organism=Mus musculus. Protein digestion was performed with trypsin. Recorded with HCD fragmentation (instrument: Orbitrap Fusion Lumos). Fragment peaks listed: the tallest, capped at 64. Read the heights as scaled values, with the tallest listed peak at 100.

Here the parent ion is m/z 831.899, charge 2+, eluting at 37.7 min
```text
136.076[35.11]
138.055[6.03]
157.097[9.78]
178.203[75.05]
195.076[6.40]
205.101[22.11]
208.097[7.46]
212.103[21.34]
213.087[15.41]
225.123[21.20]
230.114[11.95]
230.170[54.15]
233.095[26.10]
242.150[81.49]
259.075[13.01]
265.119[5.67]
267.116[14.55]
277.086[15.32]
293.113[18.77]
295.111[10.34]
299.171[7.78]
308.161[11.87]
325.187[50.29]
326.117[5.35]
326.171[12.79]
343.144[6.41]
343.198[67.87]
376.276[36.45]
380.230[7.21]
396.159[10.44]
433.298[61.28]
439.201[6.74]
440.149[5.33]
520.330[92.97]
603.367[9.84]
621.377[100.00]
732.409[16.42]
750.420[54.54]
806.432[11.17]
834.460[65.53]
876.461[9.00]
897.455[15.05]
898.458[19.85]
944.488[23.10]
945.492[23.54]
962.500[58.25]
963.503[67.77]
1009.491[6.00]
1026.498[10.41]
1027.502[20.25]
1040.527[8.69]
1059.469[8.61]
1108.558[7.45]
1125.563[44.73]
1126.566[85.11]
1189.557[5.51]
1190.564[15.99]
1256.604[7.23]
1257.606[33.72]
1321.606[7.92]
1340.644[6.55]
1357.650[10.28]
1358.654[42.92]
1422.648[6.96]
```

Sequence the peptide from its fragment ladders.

For the precursor at m/z 831.899 in charge state 2+, the neutral mass is 1661.783 Da.

The y ladder begins at 19.018 (water plus a proton) and is read from the C-terminus:
y1 376.276: +357.258 = K(+229.16)
y2 433.298: +57.022 = G
y3 520.330: +87.032 = S
y4 621.377: +101.047 = T
y5 750.420: +129.043 = E
y6 897.455: +147.035 = M(+15.99)
y7 1026.498: +129.043 = E
y8 1189.557: +163.059 = Y
Beyond the last y ion, up to the whole peptide (MH+): 473.23 = a gap, left open

b series read N-terminus first; origin at a proton (1.007):
b2 242.150: +241.143 = a gap consistent with L/I + Q
b3 343.198: +101.048 = T

Joining the ladders at b 343.198 and y 1189.557: 131.04 = M

These steps get as far as {241.143}TMYEM[Oxidation]ETSGK[TMT6plex], leaving the gaps open.

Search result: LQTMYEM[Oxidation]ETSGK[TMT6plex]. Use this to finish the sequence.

LQ weighs 241.143, for the gap of 241.143.
Peptide mass: 1661.784 Da (calculated).

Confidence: confident
Fragment assignments:
| m/z | ion |
|---|---|
| 136.076 | Y immonium |
| 205.101 | internal TM-CO |
| 212.103 | internal QT-H2O |
| 225.123 | b2-NH3 |
| 230.114 | internal QT |
| 230.170 | intact tag |
| 233.095 | internal TM |
| 242.150 | b2 |
| 259.075 | internal EM[Oxidation]-H2O |
| 265.119 | internal YE-CO |
| 267.116 | internal MY-CO |
| 277.086 | internal EM[Oxidation] |
| 293.113 | internal YE |
| 295.111 | internal MY |
| 325.187 | b3-H2O |
| 326.171 | b3-NH3 |
| 343.198 | b3 |
| 376.276 | y1 |
| 396.159 | internal TMY |
| 433.298 | y2 |
| 440.149 | internal YEM[Oxidation] |
| 520.330 | y3 |
| 603.367 | y4-H2O |
| 621.377 | y4 |
| 732.409 | y5-H2O |
| 750.420 | y5 |
| 897.455 | y6 |
| 962.500 | y7-CH4SO |
| 963.503 | y7-CH4SO iso1 |
| 1026.498 | y7 |
| 1125.563 | y8-CH4SO |
| 1189.557 | y8 |
| 1256.604 | y9-CH4SO |
| 1357.650 | y10-CH4SO |